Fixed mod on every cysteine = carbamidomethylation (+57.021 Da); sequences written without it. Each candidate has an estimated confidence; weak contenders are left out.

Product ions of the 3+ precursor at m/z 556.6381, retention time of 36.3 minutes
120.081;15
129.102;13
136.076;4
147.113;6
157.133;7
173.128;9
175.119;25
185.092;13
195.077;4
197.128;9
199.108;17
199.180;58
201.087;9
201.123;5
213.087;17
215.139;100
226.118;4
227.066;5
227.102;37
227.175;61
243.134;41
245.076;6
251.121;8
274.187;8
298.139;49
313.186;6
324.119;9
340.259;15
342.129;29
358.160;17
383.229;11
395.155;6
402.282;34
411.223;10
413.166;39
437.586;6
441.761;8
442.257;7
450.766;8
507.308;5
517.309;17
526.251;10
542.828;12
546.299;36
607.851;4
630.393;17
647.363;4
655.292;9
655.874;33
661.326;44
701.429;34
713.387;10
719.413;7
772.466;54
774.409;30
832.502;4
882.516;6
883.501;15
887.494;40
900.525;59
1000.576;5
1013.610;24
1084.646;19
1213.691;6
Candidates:
#1 LEDPEAIQAALDKVR, 99%
Precursor mass error: +2.1 ppm
Observed mass: 1666.892 Da
Order not fixed by the main ion series: L1-E2
Assignments: [(175.119, "y1"), (185.092, "int(DP-CO)"), (199.108, "int(PE-CO)"), (201.087, "int(EA)"), (213.087, "int(DP)"), (215.139, "a2"), (227.066, "int(ED-H2O)"), (227.102, "int(PE)"), (243.134, "b2"), (245.076, "int(ED)"), (274.187, "y2"), (298.139, "int(PEA)"), (313.186, "int(AIQ)"), (324.119, "int(EDP-H2O)"), (342.129, "int(EDP)"), (358.160, "b3"), (402.282, "y3"), (411.223, "int(PEAI)"), (413.166, "int(DPEA)"), (437.586, "y12+++"), (441.761, "y8-H2O++"), (442.257, "y8-NH3++"), (450.766, "y8++"), (507.308, "y9++"), (517.309, "y4"), (542.828, "y10++"), (630.393, "y5"), (647.363, "y12-NH3++"), (655.292, "b6"), (655.874, "y12++"), (701.429, "y6"), (713.387, "y13++"), (772.466, "y7"), (882.516, "y8-H2O"), (883.501, "y8-NH3"), (900.525, "y8"), (1013.610, "y9"), (1084.646, "y10"), (1213.691, "y11")]
Probably co-isolated: ILLIDGGGSLR, 2+, precursor 557.34. Ions: b2 227.175, b3 340.259, y6 546.299, y7 661.326, y8 774.409, y9 887.494, y10 1000.576

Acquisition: The sample originates from Aliivibrio salmonicida LFI1238. Cultures in minimal medium with 1% beta-chitin harvested at mid-exponential phase; supernatant, pellet and chitin-bound fractions; BugBuster lysis, TCA precipitation, short SDS-gel cleanup, in-gel trypsin digestion, C18 ZipTip; label-free LC-MS/MS on Q Exactive. The sample: strain: LFI1238; medium: minimal medium with 1% beta-chitin as sole carbon source; time: mid-exponential phase. Protease for the digest: trypsin. The fragmentation method was HCD, and the measurements were made on Q Exactive.